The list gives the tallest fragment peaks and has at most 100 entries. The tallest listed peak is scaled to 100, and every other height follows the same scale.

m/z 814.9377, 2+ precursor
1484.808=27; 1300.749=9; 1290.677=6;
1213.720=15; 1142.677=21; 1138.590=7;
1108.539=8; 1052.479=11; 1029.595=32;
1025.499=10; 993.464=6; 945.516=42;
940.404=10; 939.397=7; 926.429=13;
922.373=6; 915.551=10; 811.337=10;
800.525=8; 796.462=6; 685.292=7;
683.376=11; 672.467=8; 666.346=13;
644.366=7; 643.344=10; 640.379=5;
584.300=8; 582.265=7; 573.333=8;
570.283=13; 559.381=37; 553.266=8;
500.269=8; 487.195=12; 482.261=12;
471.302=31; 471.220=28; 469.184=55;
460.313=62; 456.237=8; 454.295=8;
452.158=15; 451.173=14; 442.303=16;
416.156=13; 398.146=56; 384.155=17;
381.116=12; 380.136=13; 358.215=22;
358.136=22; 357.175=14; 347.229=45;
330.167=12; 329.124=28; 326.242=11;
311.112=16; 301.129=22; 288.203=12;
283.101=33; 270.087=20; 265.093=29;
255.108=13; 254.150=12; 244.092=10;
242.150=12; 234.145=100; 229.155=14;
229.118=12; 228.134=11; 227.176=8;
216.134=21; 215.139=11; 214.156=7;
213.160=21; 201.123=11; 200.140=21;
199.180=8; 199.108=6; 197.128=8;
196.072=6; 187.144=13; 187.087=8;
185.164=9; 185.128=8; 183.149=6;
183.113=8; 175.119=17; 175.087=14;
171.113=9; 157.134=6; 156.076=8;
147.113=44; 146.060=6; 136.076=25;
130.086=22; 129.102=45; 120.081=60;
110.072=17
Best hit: (fo)-NWSALNDQIVLLSK (prob. 90%)
Modified residues: formylation on the N-terminus
Formula: C73H117N19O23
Calculated monoisotopic mass: 1627.8570 Da
Backbone bonds with an ion: 12 of 13
Neutral mass: 1627.861 Da
Residues the ladder does not order: N1-W2
Fragment annotation: y1 +K (147.11) | y2 +S (234.15) | y3 +L (347.23) | y4 +L (460.31) | y5 +V (559.38) | y6 +I (672.47) | y7 +Q (800.53) | y8 +D (915.55) | y9 +N (1029.60) | y10 +L (1142.68) | y11 +A (1213.72) | y12 +S (1300.75) | b2 +(fo)-NW (329.12) | b3 +S (416.16) | b4 +A (487.20) | y1-H2O (129.10) | y1-NH3 (130.09) | y2-H2O (216.13) | y4-H2O (442.30) | b2-H2O (311.11) | b3-H2O (398.15) | b4-H2O (469.18) | b5-H2O (582.27) | b7-H2O (811.34) | b8-H2O (939.40) | b9-H2O (1052.48) | a2 (301.13) | int(AL-CO) (157.13) | int(LS-H2O) (183.11) | int(AL) (185.13) | int(IV-CO) (185.16) | int(LL-CO) (199.18) | int(LN-CO) (200.14) | int(LS) (201.12) | int(IV) (213.16) | int(QI-CO) (214.16) | int(LL) (227.18) | int(LN) (228.13) | int(QI) (242.15) | int(DQ) (244.09) | int(IVL) (326.24) | int(DQI) (357.18) | int(NDQ) (358.14) | int(LNDQ) (471.22)

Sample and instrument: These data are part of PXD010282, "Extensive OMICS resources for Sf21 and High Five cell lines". Organisms in this study: Spodoptera frugiperda and Trichoplusia ni. Sample conditions: strain: Sf21; material: cells; extract: tryptic peptides, high pH reversed-phase prefractionated; method: MaxQuant Andromeda peak list, HCD FTMS. The peptides come from proteins digested with trypsin. Multiply charged fragments may be listed at their singly charged m/z, since the data were charge-deconvoluted.